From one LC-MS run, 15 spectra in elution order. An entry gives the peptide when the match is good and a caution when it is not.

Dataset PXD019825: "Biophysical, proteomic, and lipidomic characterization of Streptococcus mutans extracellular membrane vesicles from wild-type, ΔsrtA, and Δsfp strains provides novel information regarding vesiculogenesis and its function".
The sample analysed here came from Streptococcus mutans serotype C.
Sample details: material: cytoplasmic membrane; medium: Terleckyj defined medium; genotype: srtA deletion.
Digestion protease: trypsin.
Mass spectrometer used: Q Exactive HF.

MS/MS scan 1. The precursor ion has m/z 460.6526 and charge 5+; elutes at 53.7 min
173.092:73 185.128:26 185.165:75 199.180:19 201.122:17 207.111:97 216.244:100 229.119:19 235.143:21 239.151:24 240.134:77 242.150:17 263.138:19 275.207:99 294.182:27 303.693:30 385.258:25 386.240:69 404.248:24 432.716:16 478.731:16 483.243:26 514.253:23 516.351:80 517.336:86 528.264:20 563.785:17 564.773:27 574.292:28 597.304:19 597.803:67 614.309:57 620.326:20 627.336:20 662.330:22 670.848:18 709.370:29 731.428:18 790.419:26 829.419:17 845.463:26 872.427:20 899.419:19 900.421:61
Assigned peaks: 275.207 [y2], 404.248 [y3], 517.336 [y4], 731.428 [y6], 173.092 [b2], 483.243 [b9^2], 564.773 [b10^2], 614.309 [b11^2], 670.848 [b12^2], 386.240 [y3-18], 829.419 [y7-17], 662.330 [b12-17^2]
Suggested sequence: TAADNKNIHYVIIDDVIQ[Deamidated]KK, likely; alternatively TAADNKNIHYVIIDDVIQKK selected as M+1, unlikely
Either deamidation, or the instrument picked a heavier isotope.

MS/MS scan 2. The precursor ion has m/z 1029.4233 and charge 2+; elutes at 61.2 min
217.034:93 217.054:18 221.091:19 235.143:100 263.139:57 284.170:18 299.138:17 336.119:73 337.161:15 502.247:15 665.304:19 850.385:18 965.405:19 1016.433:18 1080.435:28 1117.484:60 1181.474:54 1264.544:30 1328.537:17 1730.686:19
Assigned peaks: 284.170 [y2], 502.247 [y4], 665.304 [y5], 850.385 [y7], 965.405 [y8], 1080.435 [y9], 1181.474 [y10], 1328.537 [y11], 263.139 [b2], 1016.433 [y9-64], 1117.484 [y10-64], 1264.544 [y11-64], 235.143 [a2], 221.091 [int YG], 336.119 [int YGD]
Suggested sequence: VYYGDMFTDDGQYM[Oxidation]AHK selected as M+1, confident

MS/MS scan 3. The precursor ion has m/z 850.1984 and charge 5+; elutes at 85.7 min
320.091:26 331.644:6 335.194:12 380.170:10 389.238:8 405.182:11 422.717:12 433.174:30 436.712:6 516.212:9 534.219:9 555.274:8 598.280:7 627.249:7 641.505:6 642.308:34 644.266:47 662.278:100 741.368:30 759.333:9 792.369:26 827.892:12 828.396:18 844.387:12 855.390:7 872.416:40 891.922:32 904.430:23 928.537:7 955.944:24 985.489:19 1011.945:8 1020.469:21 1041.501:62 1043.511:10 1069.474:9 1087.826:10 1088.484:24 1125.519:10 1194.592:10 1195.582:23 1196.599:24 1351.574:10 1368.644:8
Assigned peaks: 335.194 [y3], 555.274 [y5], 642.308 [y6], 741.368 [y7], 904.430 [y8], 1041.501 [y9], 1368.644 [y12], 792.369 [y14^2], 827.892 [y15^2], 891.922 [y17^2], 955.944 [y19^2], 1020.469 [y20^2], 1087.826 [y31^3], 1125.519 [y32^3], 1195.582 [y34^3], 320.091 [b3], 433.174 [b4], 534.219 [b5], 662.278 [b6], 759.333 [b7], 872.416 [b8], 985.489 [b9], 1011.945 [y20-17^2], 516.212 [b5-18], 598.280 [b6-64], 644.266 [b6-18], 855.390 [b8-17], 828.396 [y15^2 13C]
Suggested sequence: DM[Oxidation]GLTQPILGPDGFNDEKYVEGAGAANTNNVHYVSGYSTK selected as M+1, likely; alternatively DM[Oxidation]GLTQPILGPDGFN[Deamidated]DEKYVEGAGAANTNNVHYVSGYSTK, unlikely
Either deamidation, or the instrument picked a heavier isotope.

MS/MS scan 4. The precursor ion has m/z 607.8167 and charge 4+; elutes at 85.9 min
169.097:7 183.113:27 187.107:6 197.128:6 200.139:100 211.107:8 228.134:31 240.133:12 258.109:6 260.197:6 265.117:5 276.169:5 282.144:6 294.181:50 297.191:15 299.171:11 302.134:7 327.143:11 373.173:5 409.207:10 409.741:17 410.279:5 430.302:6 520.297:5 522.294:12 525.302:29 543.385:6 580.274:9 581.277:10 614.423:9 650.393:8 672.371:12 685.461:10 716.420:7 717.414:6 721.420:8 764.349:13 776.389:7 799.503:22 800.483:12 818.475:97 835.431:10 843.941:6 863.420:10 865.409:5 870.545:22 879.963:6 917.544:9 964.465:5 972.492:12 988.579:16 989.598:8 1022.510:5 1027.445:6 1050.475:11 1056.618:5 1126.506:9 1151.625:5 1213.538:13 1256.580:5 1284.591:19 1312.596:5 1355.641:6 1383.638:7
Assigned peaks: 294.181 [y2], 409.207 [y3], 522.294 [y4], 721.420 [y6], 818.475 [y7], 409.741 [y7^2], 917.544 [y8], 988.579 [y9], 972.492 [y18^2], 228.134 [b2], 299.171 [b3], 764.349 [b8], 863.420 [b9], 276.169 [y2-18], 211.107 [b2-17], 282.144 [b3-17], 200.139 [a2], 835.431 [a9], 169.097 [int PA], 187.107 [int SV], 197.128 [int VP], 297.191 [int PAK], 525.302 [int PAKID], 672.371 [int PAKIDF]
Suggested sequence: NLASVDAAVVNNSYAVPAKIDFK plus a sodium ion in place of a proton (+21.982 Da), site not determined, probable

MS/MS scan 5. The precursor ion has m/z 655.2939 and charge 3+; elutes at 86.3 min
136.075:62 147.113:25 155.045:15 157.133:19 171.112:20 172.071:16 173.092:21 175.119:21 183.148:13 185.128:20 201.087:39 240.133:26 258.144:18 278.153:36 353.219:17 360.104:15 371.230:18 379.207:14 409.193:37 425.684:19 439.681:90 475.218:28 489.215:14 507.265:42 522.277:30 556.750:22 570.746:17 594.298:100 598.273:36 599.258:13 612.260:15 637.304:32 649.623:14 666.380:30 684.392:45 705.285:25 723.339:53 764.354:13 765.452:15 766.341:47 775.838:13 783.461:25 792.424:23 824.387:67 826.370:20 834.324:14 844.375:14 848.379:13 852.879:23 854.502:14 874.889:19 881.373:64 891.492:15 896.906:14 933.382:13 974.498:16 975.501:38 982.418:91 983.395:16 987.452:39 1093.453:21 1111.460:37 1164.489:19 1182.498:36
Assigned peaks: 175.119 [y1], 379.207 [y3], 507.265 [y5], 594.298 [y6], 723.339 [y7], 824.387 [y8], 987.452 [y9], 848.379 [y15^2], 896.906 [y16^2], 598.273 [y16^3], 172.071 [b2], 155.045 [b2-17], 649.623 [parent-17^3], 136.075 [imm(Y)]
Suggested sequence: GNPTLEVEVYTESGAFGR with a calcium ion in place of two protons (+37.947 Da) (unlocalised), probable

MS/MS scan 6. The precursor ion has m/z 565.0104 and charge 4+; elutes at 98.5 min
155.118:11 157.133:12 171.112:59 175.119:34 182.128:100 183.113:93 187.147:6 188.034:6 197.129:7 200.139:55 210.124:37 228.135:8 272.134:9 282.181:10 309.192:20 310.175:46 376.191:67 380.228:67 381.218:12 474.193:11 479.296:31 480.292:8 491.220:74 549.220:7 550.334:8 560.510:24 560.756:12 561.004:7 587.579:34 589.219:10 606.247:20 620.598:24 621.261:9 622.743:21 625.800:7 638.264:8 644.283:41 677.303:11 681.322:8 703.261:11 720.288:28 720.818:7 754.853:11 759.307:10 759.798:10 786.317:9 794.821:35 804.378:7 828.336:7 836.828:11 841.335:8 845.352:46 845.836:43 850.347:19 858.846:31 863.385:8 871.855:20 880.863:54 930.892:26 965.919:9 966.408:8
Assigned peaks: 175.119 [y1], 376.191 [y3], 491.220 [y4], 606.247 [y5], 720.288 [y6], 622.743 [y10^2], 759.307 [y12^2], 794.821 [y13^2], 845.352 [y14^2], 880.863 [y15^2], 965.919 [y17^2], 228.135 [b2], 272.134 [y2-17], 474.193 [y4-17], 589.219 [y5-17], 703.261 [y6-17], 786.317 [y13-17^2], 836.828 [y14-17^2], 871.855 [y15-18^2], 210.124 [b2-18], 309.192 [b3-18], 310.175 [b3-17], 380.228 [b4-18], 381.218 [b4-17], 479.296 [b5-18], 550.334 [b6-18], 200.139 [a2], 560.510 [parent-18^4], 560.756 [parent-17^4], 171.112 [int VA], 561.004 [parent-17^4 13C]
Suggested sequence: QVVAVATAC[Carbamidomethyl]IPFLENDDSNR plus a calcium ion in place of two protons (+37.947 Da), site not determined, probable

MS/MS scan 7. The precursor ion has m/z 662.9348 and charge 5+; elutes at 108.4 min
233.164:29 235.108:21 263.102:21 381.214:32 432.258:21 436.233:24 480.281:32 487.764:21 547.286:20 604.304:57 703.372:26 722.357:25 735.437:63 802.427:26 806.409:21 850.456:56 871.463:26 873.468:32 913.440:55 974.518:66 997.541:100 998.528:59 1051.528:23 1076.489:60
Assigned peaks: 381.214 [y3], 480.281 [y4], 735.437 [y7], 850.456 [y8], 997.541 [y9]
Suggested sequence: DATDGVQSVHVAVNHPDEINTLFDAAIVYAK selected as M+1, possible

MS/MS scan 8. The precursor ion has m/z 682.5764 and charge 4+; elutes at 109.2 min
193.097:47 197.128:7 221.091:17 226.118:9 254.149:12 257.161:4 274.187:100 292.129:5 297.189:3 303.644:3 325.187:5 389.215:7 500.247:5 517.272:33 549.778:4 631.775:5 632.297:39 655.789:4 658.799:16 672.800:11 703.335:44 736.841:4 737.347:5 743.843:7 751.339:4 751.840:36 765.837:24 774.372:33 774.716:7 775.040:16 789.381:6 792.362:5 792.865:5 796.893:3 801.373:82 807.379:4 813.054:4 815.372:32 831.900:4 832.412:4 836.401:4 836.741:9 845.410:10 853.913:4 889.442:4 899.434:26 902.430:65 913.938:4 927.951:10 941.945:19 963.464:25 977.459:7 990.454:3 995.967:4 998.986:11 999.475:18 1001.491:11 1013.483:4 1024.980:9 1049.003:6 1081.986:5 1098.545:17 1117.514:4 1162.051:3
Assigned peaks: nothing assigned
Suggested sequence: none found

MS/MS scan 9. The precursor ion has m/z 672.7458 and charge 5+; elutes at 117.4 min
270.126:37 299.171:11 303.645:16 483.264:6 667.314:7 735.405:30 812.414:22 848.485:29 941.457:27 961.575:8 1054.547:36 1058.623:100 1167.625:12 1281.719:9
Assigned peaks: 483.264 [y4], 812.414 [y7], 941.457 [y8], 1054.547 [y9], 1167.625 [y10], 299.171 [int GAAV]
Suggested sequence: SAIPFDKDRN[Deamidated]GFVM[Oxidation]GEGAAVLILESLEHAQK, possible; alternatively SAIPFDKDRNGFVM[Oxidation]GEGAAVLILESLEHAQK selected as M+1, unlikely
Either deamidation, or the instrument picked a heavier isotope.

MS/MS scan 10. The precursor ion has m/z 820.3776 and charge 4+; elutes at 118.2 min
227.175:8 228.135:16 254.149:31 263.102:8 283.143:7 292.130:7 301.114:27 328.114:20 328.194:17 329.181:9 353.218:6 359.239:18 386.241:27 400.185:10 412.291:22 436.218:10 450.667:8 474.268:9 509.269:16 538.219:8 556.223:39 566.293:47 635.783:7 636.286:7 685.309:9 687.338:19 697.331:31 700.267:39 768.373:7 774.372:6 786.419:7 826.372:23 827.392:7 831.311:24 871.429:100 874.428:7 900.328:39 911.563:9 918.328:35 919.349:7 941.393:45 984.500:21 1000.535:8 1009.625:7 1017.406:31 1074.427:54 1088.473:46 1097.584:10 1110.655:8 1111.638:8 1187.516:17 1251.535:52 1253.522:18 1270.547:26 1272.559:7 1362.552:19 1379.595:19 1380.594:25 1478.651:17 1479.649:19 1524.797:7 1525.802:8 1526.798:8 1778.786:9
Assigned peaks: 509.269 [y4], 566.293 [y5], 697.331 [y6], 826.372 [y7], 941.393 [y8], 1088.473 [y9], 1251.535 [y10], 1379.595 [y11], 1478.651 [y12], 1778.786 [y15], 700.267 [b6], 831.311 [b7], 918.328 [b8], 1017.406 [b9], 1074.427 [b10], 1187.516 [b11], 329.181 [y3-17], 1362.552 [y11-17], 900.328 [b8-18], 450.667 [b8-18^2], 1270.547 [b12-18], 635.783 [b12-18^2], 685.309 [b13-18^2], 228.135 [int QV], 263.102 [int FD], 292.130 [int QY], 301.114 [int DGQ], 636.286 [b12-18^2 13C], 1380.594 [y11 13C], 1479.649 [y12 13C]
Suggested sequence: HFNN[Deamidated]GEMSVGLTVIDGQVQYFDEMGYQAK, likely; alternatively HFN[Deamidated]NGEMSVGLTVIDGQVQYFDEMGYQAK, unlikely
Positional isomers that this scan does not fully resolve.

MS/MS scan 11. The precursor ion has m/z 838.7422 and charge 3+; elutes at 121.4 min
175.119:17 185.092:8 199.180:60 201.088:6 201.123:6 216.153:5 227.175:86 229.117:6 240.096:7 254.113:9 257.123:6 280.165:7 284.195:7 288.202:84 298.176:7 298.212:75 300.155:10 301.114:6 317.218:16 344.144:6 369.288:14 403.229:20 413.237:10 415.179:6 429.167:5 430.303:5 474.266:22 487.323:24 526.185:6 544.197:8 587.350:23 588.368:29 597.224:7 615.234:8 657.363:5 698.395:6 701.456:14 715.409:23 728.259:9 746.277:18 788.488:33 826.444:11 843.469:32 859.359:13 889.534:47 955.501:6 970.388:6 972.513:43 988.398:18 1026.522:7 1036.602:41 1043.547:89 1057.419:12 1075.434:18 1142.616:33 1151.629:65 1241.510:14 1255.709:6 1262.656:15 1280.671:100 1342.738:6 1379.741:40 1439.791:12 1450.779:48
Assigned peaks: 175.119 [y1], 288.202 [y2], 403.229 [y3], 474.266 [y4], 587.350 [y5], 715.409 [y6], 843.469 [y7], 972.513 [y8], 1043.547 [y9], 1142.616 [y10], 1255.709 [y11], 1342.738 [y12], 1439.791 [y13], 301.114 [b3], 429.167 [b5], 544.197 [b6], 615.234 [b7], 746.277 [b8], 859.359 [b9], 988.398 [b10], 1075.434 [b11], 826.444 [y7-17], 1026.522 [y9-17], 526.185 [b6-18], 597.224 [b7-18], 728.259 [b8-18], 970.388 [b10-18], 1057.419 [b11-18], 1241.510 [b13-18], 185.092 [int SP], 201.088 [int AE], 201.123 [int SL], 229.117 [int DL], 257.123 [int QQ], 280.165 [int PSL-18], 284.195 [int LVA], 298.176 [int PSL], 300.155 [int VAE], 413.237 [int LVAE]
Suggested sequence: N[Deamidated]GQGADAMLESPSLVAEQQLADLR, probable

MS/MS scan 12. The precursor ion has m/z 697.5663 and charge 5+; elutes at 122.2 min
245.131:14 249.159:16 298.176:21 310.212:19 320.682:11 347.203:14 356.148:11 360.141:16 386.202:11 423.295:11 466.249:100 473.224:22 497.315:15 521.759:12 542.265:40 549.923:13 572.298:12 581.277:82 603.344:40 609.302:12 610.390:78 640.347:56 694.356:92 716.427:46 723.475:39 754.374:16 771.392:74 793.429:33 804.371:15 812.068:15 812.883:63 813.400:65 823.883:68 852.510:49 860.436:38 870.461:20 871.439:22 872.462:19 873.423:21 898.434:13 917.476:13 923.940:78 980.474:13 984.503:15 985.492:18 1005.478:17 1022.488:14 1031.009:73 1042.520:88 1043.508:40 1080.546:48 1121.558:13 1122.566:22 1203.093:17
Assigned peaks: 347.203 [y3], 640.347 [y6], 320.682 [y6^2], 771.392 [y7], 386.202 [y7^2], 870.461 [y8], 985.492 [y9], 1042.520 [y10], 521.759 [y10^2], 823.883 [y15^2], 873.423 [y16^2], 923.940 [y17^2], 980.474 [y18^2], 1031.009 [y19^2], 1080.546 [y20^2], 497.315 [b5], 249.159 [b5^2], 610.390 [b6], 723.475 [b7], 852.510 [b8], 754.374 [y7-17], 1022.488 [y19-17^2], 245.131 [int ML], 298.176 [int TVP], 310.212 [int PVI], 360.141 [int PMM], 423.295 [int PVIL], 473.224 [int PMML], 572.298 [int PMMLV]
Suggested sequence: TAKPVILEPMMLVTITVPEENLGDVMGHVTAR + a sodium ion in place of a proton (+21.982 Da) (site open), probable

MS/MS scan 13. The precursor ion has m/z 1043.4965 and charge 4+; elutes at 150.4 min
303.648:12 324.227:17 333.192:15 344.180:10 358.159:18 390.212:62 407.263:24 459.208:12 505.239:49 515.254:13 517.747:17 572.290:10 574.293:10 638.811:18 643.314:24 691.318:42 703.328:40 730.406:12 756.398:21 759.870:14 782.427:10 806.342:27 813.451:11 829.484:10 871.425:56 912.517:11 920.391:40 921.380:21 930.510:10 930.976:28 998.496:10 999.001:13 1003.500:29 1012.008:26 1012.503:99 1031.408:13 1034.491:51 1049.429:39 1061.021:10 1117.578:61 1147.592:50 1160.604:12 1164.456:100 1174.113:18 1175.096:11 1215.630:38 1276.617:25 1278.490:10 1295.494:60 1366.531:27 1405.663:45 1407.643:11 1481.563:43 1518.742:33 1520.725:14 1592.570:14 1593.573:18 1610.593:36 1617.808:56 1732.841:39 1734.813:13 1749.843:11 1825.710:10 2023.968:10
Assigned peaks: 333.192 [y2], 390.212 [y3], 505.239 [y4], 691.318 [y5], 806.342 [y6], 920.391 [y7], 1049.429 [y8], 1164.456 [y9], 1295.494 [y10], 1366.531 [y11], 1481.563 [y12], 1610.593 [y13], 515.254 [b5], 643.314 [b6], 756.398 [b7], 871.425 [b8], 1034.491 [b9], 517.747 [b9^2], 1147.592 [b10], 574.293 [b10^2], 1276.617 [b11], 638.811 [b11^2], 1405.663 [b12], 703.328 [b12^2], 1518.742 [b13], 759.870 [b13^2], 1617.808 [b14], 1732.841 [b15], 930.976 [b16^2], 2023.968 [b17], 1012.503 [b17^2], 1061.021 [b18^2], 1117.578 [b19^2], 1174.113 [b20^2], 1031.408 [y8-18], 1278.490 [y10-17], 1592.570 [y13-18], 1593.573 [y13-17], 1003.500 [b17-18^2], 1215.630 [b21-18^2], 324.227 [int PII], 344.180 [int TIE], 358.159 [int IED], 459.208 [int TIED]
Suggested sequence: RSAAEQIDYIEELVN[Deamidated]KYPIITIEDAMDENDWDGWK, probable

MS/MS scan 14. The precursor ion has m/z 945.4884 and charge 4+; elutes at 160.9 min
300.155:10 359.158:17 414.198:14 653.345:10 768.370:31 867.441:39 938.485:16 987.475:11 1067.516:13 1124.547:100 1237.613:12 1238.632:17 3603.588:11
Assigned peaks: nothing assigned
Suggested sequence: unidentified

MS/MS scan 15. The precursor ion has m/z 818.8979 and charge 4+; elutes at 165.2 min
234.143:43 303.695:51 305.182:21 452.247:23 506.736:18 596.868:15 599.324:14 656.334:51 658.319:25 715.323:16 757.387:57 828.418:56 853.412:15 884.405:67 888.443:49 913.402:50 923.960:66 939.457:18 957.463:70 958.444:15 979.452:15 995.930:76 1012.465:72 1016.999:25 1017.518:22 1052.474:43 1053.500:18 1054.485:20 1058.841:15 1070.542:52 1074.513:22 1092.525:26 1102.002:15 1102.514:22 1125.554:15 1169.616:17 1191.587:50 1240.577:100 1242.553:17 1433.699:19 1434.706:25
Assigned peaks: 234.143 [y2], 305.182 [y3], 452.247 [y4], 599.324 [y5], 656.334 [y6], 757.387 [y7], 828.418 [y8], 957.463 [y9], 1070.542 [y10], 1169.616 [y11], 888.443 [y17^2], 923.960 [y18^2], 1016.999 [y19^2], 1074.513 [y20^2], 658.319 [b6], 884.405 [b8], 1012.465 [b9], 506.736 [b9^2], 1125.554 [b10], 1240.577 [b11], 995.930 [b18^2], 1052.474 [b19^2], 1102.002 [b20^2], 939.457 [y9-18], 1434.706 [y26-18^2]
Suggested sequence: VSAERDPEQIDWAADGVEIVLEATGFFASK plus a sodium ion in place of a proton (+21.982 Da), site not determined, probable